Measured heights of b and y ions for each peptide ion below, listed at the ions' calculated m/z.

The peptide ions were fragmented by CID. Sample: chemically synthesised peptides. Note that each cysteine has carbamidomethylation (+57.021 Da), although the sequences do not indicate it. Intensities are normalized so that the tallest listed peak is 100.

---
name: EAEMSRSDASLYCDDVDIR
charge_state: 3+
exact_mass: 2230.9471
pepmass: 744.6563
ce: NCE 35
peak_list:
  288.20: 28  # y2
  309.17: 1  # y5²⁺
  330.13: 3  # b3
  366.68: 1  # y6²⁺
  396.17: 1  # b7²⁺
  403.23: 25  # y3
  446.70: 24  # y7²⁺
  461.17: 2  # b4
  489.20: 3  # b9²⁺
  502.30: 12  # y4
  528.23: 65  # y8²⁺
  532.72: 8  # b10²⁺
  548.20: 1  # b5
  584.77: 16  # y9²⁺
  589.26: 14  # b11²⁺
  617.33: 20  # y5
  628.28: 14  # y10²⁺
  663.80: 7  # y11²⁺
  670.79: 23  # b12²⁺
  704.30: 9  # b6
  721.32: 3  # y12²⁺
  732.35: 75  # y6
  791.34: 2  # b7
  808.32: 7  # b14²⁺
  842.88: 3  # y14²⁺
  865.84: 11  # b15²⁺
  886.40: 10  # y15²⁺
  892.38: 100  # y7
  906.36: 22  # b8
  915.37: 20  # b16²⁺
  951.92: 7  # y16²⁺
  972.88: 13  # b17²⁺
  977.40: 12  # b9
  1016.44: 15  # y17²⁺
  1029.42: 25  # b18²⁺
  1055.45: 84  # y8
  1064.43: 15  # b10
  1168.53: 7  # y9
  1177.52: 30  # b11
  1255.56: 3  # y10
  1326.60: 1  # y11
  1340.58: 7  # b12
  1500.61: 1  # b13

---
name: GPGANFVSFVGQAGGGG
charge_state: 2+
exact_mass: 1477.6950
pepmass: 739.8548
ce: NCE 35
peak_list:
  212.10: 1  # b3
  247.10: 5  # y4
  283.14: 3  # b4
  318.14: 17  # y5
  397.18: 4  # b5
  446.20: 9  # y6
  503.22: 85  # y7
  544.25: 6  # b6
  602.29: 32  # y8
  643.32: 40  # b7
  730.35: 88  # b8
  749.36: 11  # y9
  836.39: 82  # y10
  877.42: 21  # b9
  935.46: 12  # y11
  976.49: 100  # b10
  1033.51: 10  # b11
  1082.53: 7  # y12
  1161.57: 32  # b12
  1196.57: 7  # y13
  1232.61: 19  # b13
  1267.61: 1  # y14
  1289.63: 8  # b14
  1324.63: 1  # y15
  1346.65: 1  # b15

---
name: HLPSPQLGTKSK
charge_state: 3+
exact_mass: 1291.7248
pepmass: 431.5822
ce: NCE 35
peak_list:
  147.11: 1  # y1
  232.15: 1  # y4²⁺
  234.14: 3  # y2
  251.15: 48  # b2
  260.66: 4  # y5²⁺
  266.65: 3  # b5²⁺
  317.20: 7  # y6²⁺
  330.68: 20  # b6²⁺
  348.20: 1  # b3
  362.24: 1  # y3
  381.23: 1  # y7²⁺
  387.22: 9  # b7²⁺
  415.73: 4  # b8²⁺
  435.24: 13  # b4
  463.29: 6  # y4
  466.25: 1  # b9²⁺
  473.27: 2  # y9²⁺
  520.31: 51  # y5
  521.80: 100  # y10²⁺
  530.30: 1  # b10²⁺
  532.29: 2  # b5
  578.34: 14  # y11²⁺
  633.39: 32  # y6
  660.35: 30  # b6
  761.45: 2  # y7
  773.43: 2  # b7
  830.45: 1  # b8
  858.50: 3  # y8
  931.50: 1  # b9
  945.54: 1  # y9
  1059.59: 1  # b10

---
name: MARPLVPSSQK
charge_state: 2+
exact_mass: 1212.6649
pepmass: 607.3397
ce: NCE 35
peak_list:
  203.08: 1  # b2
  275.17: 1  # y2
  285.17: 1  # b5²⁺
  334.70: 1  # b6²⁺
  359.19: 11  # b3
  362.20: 4  # y3
  383.23: 1  # b7²⁺
  426.74: 1  # b8²⁺
  428.25: 1  # y8²⁺
  449.24: 2  # y4
  456.24: 1  # b4
  506.30: 1  # y9²⁺
  534.29: 1  # b10²⁺
  541.82: 2  # y10²⁺
  546.29: 61  # y5
  569.32: 6  # b5
  645.36: 3  # y6
  668.39: 100  # b6
  758.44: 1  # y7
  765.44: 2  # b7
  852.48: 10  # b8
  855.49: 20  # y8
  939.51: 12  # b9
  1011.59: 1  # y9
  1067.57: 17  # b10
  1082.63: 1  # y10

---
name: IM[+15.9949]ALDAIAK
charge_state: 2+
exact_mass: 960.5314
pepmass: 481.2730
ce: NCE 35
peak_list:
  147.11: 1  # y1
  218.15: 3  # y2
  259.15: 1  # y5²⁺
  261.13: 13  # b2
  331.23: 1  # y3
  332.16: 8  # b3
  402.27: 6  # y4
  424.73: 15  # y8²⁺
  445.25: 2  # b4
  517.30: 6  # y5
  560.27: 3  # b5
  630.38: 13  # y6
  631.31: 4  # b6
  701.42: 100  # y7
  744.40: 2  # b7
  815.43: 2  # b8
  848.45: 10  # y8

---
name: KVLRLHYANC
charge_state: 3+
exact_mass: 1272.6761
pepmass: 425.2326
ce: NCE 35
peak_list:
  171.13: 1  # b3²⁺
  179.05: 29  # y1
  228.17: 1  # b2
  249.18: 1  # b4²⁺
  293.09: 7  # y2
  305.72: 1  # b5²⁺
  332.63: 1  # y5²⁺
  341.25: 1  # b3
  364.13: 2  # y3
  374.25: 8  # b6²⁺
  389.17: 12  # y6²⁺
  455.78: 10  # b7²⁺
  491.30: 34  # b8²⁺
  497.36: 1  # b4
  523.76: 45  # y8²⁺
  527.19: 3  # y4
  548.32: 100  # b9²⁺
  573.30: 68  # y9²⁺
  610.44: 1  # b5
  664.25: 1  # y5
  747.50: 1  # b6
  777.33: 1  # y6
  910.56: 1  # b7
  933.44: 1  # y7
  981.60: 1  # b8

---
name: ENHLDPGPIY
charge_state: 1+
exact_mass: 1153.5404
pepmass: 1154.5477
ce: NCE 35
peak_list:
  381.15: 7  # b3
  392.22: 6  # y3
  449.24: 8  # y4
  494.24: 8  # b4
  546.29: 100  # y5
  609.26: 77  # b5
  661.32: 33  # y6
  706.32: 3  # b6
  763.34: 12  # b7
  774.40: 2  # y7
  860.39: 2  # b8
  911.46: 27  # y8
  973.47: 64  # b9
  1025.51: 8  # y9

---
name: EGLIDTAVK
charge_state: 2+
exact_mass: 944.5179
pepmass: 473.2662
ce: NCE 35
peak_list:
  147.11: 8  # y1
  187.07: 2  # b2
  246.18: 4  # y2
  267.15: 1  # y5²⁺
  300.16: 3  # b3
  317.22: 4  # y3
  323.69: 2  # y6²⁺
  380.23: 6  # y7²⁺
  413.24: 2  # b4
  418.27: 15  # y4
  528.27: 1  # b5
  533.29: 100  # y5
  629.31: 1  # b6
  646.38: 19  # y6
  759.46: 2  # y7
  799.42: 6  # b8
  816.48: 1  # y8

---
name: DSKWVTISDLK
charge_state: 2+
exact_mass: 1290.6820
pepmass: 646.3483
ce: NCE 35
peak_list:
  203.07: 1  # b2
  260.20: 30  # y2
  331.16: 8  # b3
  359.18: 1  # b6²⁺
  375.22: 4  # y3
  388.23: 1  # y7²⁺
  459.24: 1  # b8²⁺
  462.26: 14  # y4
  481.27: 2  # y8²⁺
  516.75: 1  # b9²⁺
  517.24: 26  # b4
  545.32: 35  # y9²⁺
  573.30: 1  # b10²⁺
  575.34: 9  # y5
  588.83: 100  # y10²⁺
  616.31: 17  # b5
  676.39: 44  # y6
  717.36: 4  # b6
  775.46: 75  # y7
  830.44: 11  # b7
  917.47: 10  # b8
  961.54: 96  # y8
  1032.50: 44  # b9
  1089.63: 2  # y9
  1145.58: 5  # b10

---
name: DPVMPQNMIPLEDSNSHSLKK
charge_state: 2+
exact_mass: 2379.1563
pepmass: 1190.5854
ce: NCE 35
peak_list:
  388.29: 1  # y3
  443.20: 1  # b4
  475.32: 1  # y4
  540.25: 1  # b5
  612.38: 1  # y5
  629.33: 1  # y11²⁺
  668.31: 1  # b6
  677.85: 1  # y12²⁺
  699.41: 3  # y6
  734.39: 1  # y13²⁺
  782.35: 1  # b7
  813.46: 1  # y7
  856.94: 1  # y15²⁺
  900.49: 8  # y8
  913.39: 4  # b8
  953.43: 1  # b17²⁺
  969.49: 29  # y17²⁺
  996.94: 1  # b18²⁺
  1015.52: 5  # y9
  1026.47: 16  # b9
  1035.01: 17  # y18²⁺
  1053.49: 2  # b19²⁺
  1084.55: 6  # y19²⁺
  1117.53: 5  # b20²⁺
  1123.53: 2  # b10
  1133.07: 100  # y20²⁺
  1144.56: 6  # y10
  1236.61: 1  # b11
  1257.64: 1  # y11
  1354.70: 53  # y12
  1365.65: 2  # b12
  1467.78: 9  # y13
  1480.68: 2  # b13
  1567.71: 1  # b14
  1598.82: 5  # y14
  1681.76: 1  # b15
  1712.86: 3  # y15
  1840.92: 1  # y16
  1905.85: 1  # b17
  1937.97: 13  # y17

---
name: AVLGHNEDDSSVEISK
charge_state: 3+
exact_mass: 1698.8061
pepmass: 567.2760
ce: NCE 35
peak_list:
  171.11: 6  # b2
  174.12: 1  # y3²⁺
  234.14: 3  # y2
  238.64: 1  # y4²⁺
  239.64: 1  # b5²⁺
  284.20: 3  # b3
  288.17: 1  # y5²⁺
  296.66: 1  # b6²⁺
  331.69: 2  # y6²⁺
  341.22: 1  # b4
  347.23: 3  # y3
  361.19: 1  # b7²⁺
  375.21: 3  # y7²⁺
  418.70: 4  # b8²⁺
  476.21: 26  # b9²⁺
  476.27: 26  # y4
  478.28: 1  # b5
  554.75: 7  # y10²⁺
  575.34: 15  # y5
  592.32: 1  # b6
  611.78: 1  # y11²⁺
  612.78: 2  # b12²⁺
  662.37: 17  # y6
  677.30: 7  # b13²⁺
  680.30: 2  # y12²⁺
  708.82: 14  # y13²⁺
  721.36: 2  # b7
  733.84: 5  # b14²⁺
  749.40: 10  # y7
  765.36: 100  # y14²⁺
  777.36: 4  # b15²⁺
  836.39: 3  # b8
  864.43: 5  # y8
  951.42: 3  # b9
  979.46: 1  # y9
  1038.45: 1  # b10
  1108.50: 1  # y10
  1125.48: 1  # b11
  1222.54: 1  # y11
  1224.55: 1  # b12
  1353.59: 1  # b13